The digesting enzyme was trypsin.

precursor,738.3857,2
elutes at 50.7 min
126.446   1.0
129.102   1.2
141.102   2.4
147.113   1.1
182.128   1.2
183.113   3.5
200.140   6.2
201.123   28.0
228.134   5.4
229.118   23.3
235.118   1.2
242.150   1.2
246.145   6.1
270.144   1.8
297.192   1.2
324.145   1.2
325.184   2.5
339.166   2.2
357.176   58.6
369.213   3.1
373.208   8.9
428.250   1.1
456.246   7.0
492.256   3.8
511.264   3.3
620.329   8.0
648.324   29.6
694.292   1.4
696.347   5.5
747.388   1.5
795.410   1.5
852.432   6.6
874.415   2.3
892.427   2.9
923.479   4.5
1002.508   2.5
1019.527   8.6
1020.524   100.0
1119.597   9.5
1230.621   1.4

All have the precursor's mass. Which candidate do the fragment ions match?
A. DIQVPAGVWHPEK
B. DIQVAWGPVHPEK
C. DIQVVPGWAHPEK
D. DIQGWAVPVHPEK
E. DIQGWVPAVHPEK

Option A. A count of matched b and y ions gives 11 for A, 7 for B, 7 for C, 5 for D and 5 for E.

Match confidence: 99%
What each peak is:
  1020.524 y9
  357.176 b3
  648.324 internal-PAGVWH
  201.123 a2
  229.118 b2
  1119.597 y10
  373.208 y3
  456.246 b4
  852.432 y7
  200.140 internal-QV-28
  696.347 y5
  228.134 internal-QV
  923.479 y8
  492.256 y4-18
  511.264 internal-PAGVW
  1002.508 y9-18
  325.184 internal-QVP
  339.166 b3-18
  795.410 y6
  1230.621 y11-17
  235.118 internal-HP
  129.102 y1-18
  324.145 internal-WH
  242.150 internal-IQ
  428.250 a4
  147.113 y1